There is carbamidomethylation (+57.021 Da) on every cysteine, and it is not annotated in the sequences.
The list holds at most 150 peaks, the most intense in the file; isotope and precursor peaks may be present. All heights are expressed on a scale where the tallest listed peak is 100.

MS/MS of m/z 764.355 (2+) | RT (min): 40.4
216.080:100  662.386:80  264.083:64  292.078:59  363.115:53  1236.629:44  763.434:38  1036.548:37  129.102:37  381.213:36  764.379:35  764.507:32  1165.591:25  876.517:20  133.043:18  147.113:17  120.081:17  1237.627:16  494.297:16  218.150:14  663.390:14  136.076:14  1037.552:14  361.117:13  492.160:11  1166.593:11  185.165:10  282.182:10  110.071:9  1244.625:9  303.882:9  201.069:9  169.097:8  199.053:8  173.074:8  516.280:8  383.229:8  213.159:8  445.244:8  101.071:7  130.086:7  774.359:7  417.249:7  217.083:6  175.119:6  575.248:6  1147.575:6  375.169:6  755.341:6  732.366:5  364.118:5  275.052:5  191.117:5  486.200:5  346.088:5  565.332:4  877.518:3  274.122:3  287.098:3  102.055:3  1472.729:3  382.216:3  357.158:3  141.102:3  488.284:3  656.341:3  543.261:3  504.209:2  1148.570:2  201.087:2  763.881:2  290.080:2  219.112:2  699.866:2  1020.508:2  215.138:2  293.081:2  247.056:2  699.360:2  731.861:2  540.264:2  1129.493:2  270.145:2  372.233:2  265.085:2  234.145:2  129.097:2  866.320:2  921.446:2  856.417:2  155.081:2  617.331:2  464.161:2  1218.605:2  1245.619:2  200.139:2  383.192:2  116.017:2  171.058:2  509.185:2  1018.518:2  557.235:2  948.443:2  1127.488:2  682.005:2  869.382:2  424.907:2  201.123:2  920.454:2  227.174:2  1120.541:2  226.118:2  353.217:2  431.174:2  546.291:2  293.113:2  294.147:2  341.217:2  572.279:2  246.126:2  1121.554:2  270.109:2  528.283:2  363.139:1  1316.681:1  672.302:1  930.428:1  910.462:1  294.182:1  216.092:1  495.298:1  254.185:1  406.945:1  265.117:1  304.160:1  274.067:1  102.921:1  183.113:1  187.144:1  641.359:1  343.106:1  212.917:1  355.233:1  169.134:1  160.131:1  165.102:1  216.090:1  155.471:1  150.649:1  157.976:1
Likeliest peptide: CMAECLTPAIYAK
Est. probability: 99%
Next best: n/a
Modified residues: only the fixed ones
Formula: C65H106N16O20S3
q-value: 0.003
Organism: Homo sapiens
Assignments: 662.386 = y6, 264.083 = a2, 292.078 = b2, 363.115 = b3, 1236.629 = y11, 1036.548 = y9, 129.102 = y1-H2O, 381.213 = y3, 1165.591 = y10, 876.517 = y8, 133.043 = a1, 147.113 = y1, 1237.627 = y11 13C, 494.297 = y4, 218.150 = y2, 663.390 = y6 13C, 136.076 = immonium Y, 1037.552 = y9 13C, 361.117 = int(AEC), 492.160 = b4, 1166.593 = y10 13C, 282.182 = int(PAI), 169.097 = int(PA), 516.280 = int(PAIYA), 383.229 = int(LTPA), 445.244 = int(PAIY), 130.086 = y1-NH3, 1147.575 = y10-H2O, 375.169 = int(CLT), 755.341 = precursor-H2O 2+, 364.118 = b3 13C, 565.332 = y5, 877.518 = y8 13C, 274.122 = int(CL), 102.055 = immonium E, 382.216 = y3 13C, 357.158 = int(CLT-H2O), 141.102 = int(PA-CO), 504.209 = int(ECLT), 1148.570 = y10-H2O 13C, 201.087 = int(AE), 290.080 = int(EC), 215.138 = int(LT), 293.081 = b2 13C, 1129.493 = b10-H2O, 270.145 = int(TPA), 265.085 = a2 13C, 866.320 = b7, 464.161 = a4, 200.139 = y2-H2O, 201.123 = y2-NH3, 246.126 = int(CL-CO), 495.298 = y4 13C, 274.067 = b2-H2O, 187.144 = int(LT-CO), 343.106 = int(AEC-H2O)

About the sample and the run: Sample: Homo sapiens. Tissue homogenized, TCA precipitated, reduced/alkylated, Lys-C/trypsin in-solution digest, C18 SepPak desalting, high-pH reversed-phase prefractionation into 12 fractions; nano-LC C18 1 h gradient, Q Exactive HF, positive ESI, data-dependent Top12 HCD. Sample details: material: right atrium biopsy; clinical group: mitral valve regurgitation; fraction: 7. Protease for the digest: trypsin. Fragmentation method: HCD.